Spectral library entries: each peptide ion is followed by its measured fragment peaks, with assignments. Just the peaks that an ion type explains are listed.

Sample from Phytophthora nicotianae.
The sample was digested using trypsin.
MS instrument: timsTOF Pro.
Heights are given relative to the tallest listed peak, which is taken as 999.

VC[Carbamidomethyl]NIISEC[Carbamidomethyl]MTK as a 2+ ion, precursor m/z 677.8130
260.1070 ... 51 = b2
374.1520 ... 183 = b3
487.2360 ... 204 = b4
539.2370 ... 75 = y4
583.3010 ... 28 = b5-NH3
600.3140 ... 78 = b5
668.2760 ... 65 = y5
755.3110 ... 595 = y6
798.3720 ... 68 = b7-H2O
868.3930 ... 999 = y7
981.4760 ... 175 = y8
1078.4990 ... 38 = y9-NH3
1095.5220 ... 584 = y9
1237.5520 ... 65 = y10-H2O
1255.5450 ... 183 = y10
1354.6169 ... 494 = parent
Chance of being right: 99%

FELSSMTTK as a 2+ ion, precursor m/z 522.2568
249.1260 ... 26 = a2
277.1180 ... 71 = b2
349.2130 ... 42 = y3
390.2070 ... 19 = b3
480.2520 ... 25 = y4
567.2840 ... 80 = y5
636.3060 ... 32 = y6-H2O
654.3160 ... 417 = y6
749.3870 ... 35 = y7-H2O
767.3990 ... 999 = y7
878.4360 ... 54 = y8-H2O
896.4480 ... 259 = y8
1043.5160 ... 36 = parent
Chance of being right: 99%

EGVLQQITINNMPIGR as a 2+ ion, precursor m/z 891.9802
399.2260 ... 12 = b4
442.2800 ... 108 = y4
509.2770 ... 13 = b5-H2O
527.2890 ... 32 = b5
573.3200 ... 29 = y5
637.3320 ... 35 = b6-H2O
655.3440 ... 61 = b6
687.3650 ... 21 = y6
740.4370 ... 22 = a7
768.4270 ... 111 = b7
801.4060 ... 132 = y7
851.4650 ... 26 = b8-H2O
869.4730 ... 37 = b8
883.4710 ... 53 = parent-NH3²⁺
914.4890 ... 46 = y8
964.5520 ... 52 = b9-H2O
982.5650 ... 19 = b9
1015.5390 ... 189 = y9
1096.5940 ... 12 = b10
1128.6210 ... 73 = y10
1256.6890 ... 65 = y11
1341.6980 ... 14 = b12
1367.7061 ... 23 = y12-NH3
1384.7540 ... 97 = y12
1497.8260 ... 83 = y13
1782.9590 ... 999 = parent
Chance of being right: 99%

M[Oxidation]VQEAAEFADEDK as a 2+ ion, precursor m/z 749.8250
262.1410 ... 11 = y2
375.1730 ... 20 = b3
504.2180 ... 27 = b4
506.2100 ... 24 = y4
575.2580 ... 40 = b5
577.2530 ... 24 = y5
646.2890 ... 21 = b6
724.3160 ... 50 = y6
775.3290 ... 27 = b7
853.3630 ... 76 = y7
922.3970 ... 10 = b8
924.4020 ... 146 = y8
995.4390 ... 99 = y9
1124.4810 ... 155 = y10
1235.5210 ... 71 = y11-NH3
1252.5380 ... 136 = y11
1498.6420 ... 999 = parent
Chance of being right: 99%